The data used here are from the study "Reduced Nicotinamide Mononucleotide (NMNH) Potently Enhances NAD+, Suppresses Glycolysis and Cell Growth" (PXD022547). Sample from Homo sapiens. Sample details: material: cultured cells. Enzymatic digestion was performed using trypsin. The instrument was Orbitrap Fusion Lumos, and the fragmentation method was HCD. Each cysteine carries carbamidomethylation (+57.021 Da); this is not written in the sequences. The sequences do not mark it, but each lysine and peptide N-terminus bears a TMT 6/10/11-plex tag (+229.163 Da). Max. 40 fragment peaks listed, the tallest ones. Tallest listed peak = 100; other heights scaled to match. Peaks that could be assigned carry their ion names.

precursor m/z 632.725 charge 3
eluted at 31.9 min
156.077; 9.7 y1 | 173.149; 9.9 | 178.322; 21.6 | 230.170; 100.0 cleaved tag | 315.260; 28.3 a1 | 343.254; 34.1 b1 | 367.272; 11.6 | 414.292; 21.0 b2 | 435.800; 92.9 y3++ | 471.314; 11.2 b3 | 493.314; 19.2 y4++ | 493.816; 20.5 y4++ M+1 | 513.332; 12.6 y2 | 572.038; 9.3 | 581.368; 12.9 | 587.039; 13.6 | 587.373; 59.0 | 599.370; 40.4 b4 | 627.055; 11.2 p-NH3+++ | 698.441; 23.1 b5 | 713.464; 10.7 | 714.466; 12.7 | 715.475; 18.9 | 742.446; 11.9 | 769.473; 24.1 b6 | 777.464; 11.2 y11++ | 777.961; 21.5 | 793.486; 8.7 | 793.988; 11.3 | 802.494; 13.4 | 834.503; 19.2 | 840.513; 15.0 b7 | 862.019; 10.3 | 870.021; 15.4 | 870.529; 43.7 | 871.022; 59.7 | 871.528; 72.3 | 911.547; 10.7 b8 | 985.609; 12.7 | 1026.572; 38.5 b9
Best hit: IAGQVAAAN(+0.98)KKH
Match probability: 0.99
Matched intensity: 52%; Protein match: Small ribosomal subunit protein eS19 (RPS19, P39019); Species: Homo sapiens; Order not shown by the fragments: none